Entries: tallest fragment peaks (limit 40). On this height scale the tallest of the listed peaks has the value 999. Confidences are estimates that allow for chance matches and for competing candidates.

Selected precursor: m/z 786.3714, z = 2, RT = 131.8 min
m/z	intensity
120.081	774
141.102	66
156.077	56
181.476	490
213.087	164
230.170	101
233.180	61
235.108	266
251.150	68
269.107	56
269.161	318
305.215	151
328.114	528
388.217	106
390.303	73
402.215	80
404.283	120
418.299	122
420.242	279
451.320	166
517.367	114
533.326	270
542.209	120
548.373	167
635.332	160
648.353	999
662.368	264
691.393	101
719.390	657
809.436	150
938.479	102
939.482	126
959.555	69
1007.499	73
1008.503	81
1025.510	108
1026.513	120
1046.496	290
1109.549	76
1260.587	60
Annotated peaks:
120.081 → imm(F)
251.150 → y2-H2O
269.161 → y2
305.215 → whole tag
390.303 → a1
418.299 → b1
533.326 → b2
662.368 → b3
809.436 → b4
938.479 → b5
1007.499 → b6-H2O
1008.503 → b6-H2O iso1
1025.510 → b6
1026.513 → b6 iso1
Best hit: [TMTpro]-IDEFESM[Oxidation]MHL
Assignment confidence: low
Next best: [TMTpro]-IDEFESMM[Oxidation]HL (low)
These differ only in where the modification sits.

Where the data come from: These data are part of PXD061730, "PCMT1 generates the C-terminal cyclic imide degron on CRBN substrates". Species in the dataset: Homo sapiens and Mus musculus. Experimental condition: run type: fraction series; material: hippocampus; tmt channels: wild type and Crbn knockout mice (4 each); fraction: 7. The protease here was trypsin. Instrument and fragmentation method: Orbitrap Eclipse, HCD.